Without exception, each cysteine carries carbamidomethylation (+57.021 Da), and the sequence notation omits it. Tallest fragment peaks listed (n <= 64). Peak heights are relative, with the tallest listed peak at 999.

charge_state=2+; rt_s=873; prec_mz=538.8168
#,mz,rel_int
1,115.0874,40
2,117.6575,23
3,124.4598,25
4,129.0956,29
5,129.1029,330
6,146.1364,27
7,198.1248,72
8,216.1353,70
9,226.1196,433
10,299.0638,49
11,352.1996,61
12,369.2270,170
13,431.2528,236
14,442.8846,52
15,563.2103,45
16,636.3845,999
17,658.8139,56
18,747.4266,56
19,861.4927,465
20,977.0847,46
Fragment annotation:
369.2270,y3
636.3845,y6
861.4927,y8
431.2528,y8^2
216.1353,b2
352.1996,y3-NH3
747.4266,y7-NH3
198.1248,b2-H2O
226.1196,internal PQ
Possible peptides:
1. SKPQPAVPPR, strong, 90%
Modified residues: none | Molecular formula: C48H81N15O13 | Precursor error: +4.8 ppm | Share of listed intensity explained: 78% | Bonds covered: 3 of 9

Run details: Sample source (organism): Homo sapiens. Digestion of the proteins employed trypsin. Fragmented by HCD.